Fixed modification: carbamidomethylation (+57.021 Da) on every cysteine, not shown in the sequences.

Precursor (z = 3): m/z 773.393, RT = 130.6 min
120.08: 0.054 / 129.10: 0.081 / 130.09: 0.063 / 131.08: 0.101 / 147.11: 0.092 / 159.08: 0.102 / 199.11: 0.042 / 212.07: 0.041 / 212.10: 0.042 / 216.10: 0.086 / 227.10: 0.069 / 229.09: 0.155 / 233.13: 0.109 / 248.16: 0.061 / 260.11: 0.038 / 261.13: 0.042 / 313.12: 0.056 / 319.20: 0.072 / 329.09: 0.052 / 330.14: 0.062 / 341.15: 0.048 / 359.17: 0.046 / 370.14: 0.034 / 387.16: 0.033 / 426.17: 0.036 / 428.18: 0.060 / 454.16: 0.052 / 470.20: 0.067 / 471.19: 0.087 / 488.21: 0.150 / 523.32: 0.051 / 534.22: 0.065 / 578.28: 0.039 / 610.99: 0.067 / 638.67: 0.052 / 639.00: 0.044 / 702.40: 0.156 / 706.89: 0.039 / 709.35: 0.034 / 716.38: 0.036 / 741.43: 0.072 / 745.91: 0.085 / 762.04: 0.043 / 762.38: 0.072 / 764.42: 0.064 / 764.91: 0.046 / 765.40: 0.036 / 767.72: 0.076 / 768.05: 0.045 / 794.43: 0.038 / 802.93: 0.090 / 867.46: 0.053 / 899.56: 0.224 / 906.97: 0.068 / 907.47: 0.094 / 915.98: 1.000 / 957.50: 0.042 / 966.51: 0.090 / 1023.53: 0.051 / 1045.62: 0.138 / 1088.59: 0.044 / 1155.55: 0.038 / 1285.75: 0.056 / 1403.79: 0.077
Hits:
1. SANNTPENSPNFPNFRVIATK (prob. 99%)
Mods: none
Molecular formula: C101H156N30O33
Monoisotopic mass: 2317.1451 Da
Share of listed intensity explained: 70%
Species: Homo sapiens
Measured neutral mass: 2317.157 Da
Residues whose order the peaks leave open: S1-A2, P10-F12, P13-I18
Fragment assignments:
120.08 → F immonium
129.10 → y1-H2O
130.09 → y1-NH3
131.08 → a2
147.11 → y1
159.08 → b2
199.11 → internal TP
212.10 → internal PN
216.10 → internal NT
227.10 → internal PE
229.09 → internal NN
248.16 → y2
319.20 → y3
330.14 → internal NNT
341.15 → internal PEN
359.17 → internal PNF
370.14 → b4-NH3
387.16 → b4
428.18 → internal PENS
470.20 → b5-H2O
471.19 → b5-NH3
488.21 → b5
523.32 → y9 2+
702.40 → y12 2+
745.91 → y13 2+
767.72 → parent-NH3 3+
802.93 → y14 2+
867.46 → y15 2+
906.97 → y16-H2O 2+
907.47 → y16-NH3 2+
915.98 → y16 2+
957.50 → y17-H2O 2+
966.51 → y17 2+
1023.53 → y18 2+
1045.62 → y9
1403.79 → y12

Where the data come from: Species sampled: Homo sapiens. The sample: material: colorectal tissue, microdissected cells (FFPE); clinical group: cancer. Proteolysis was carried out with trypsin. Fragmentation = HCD.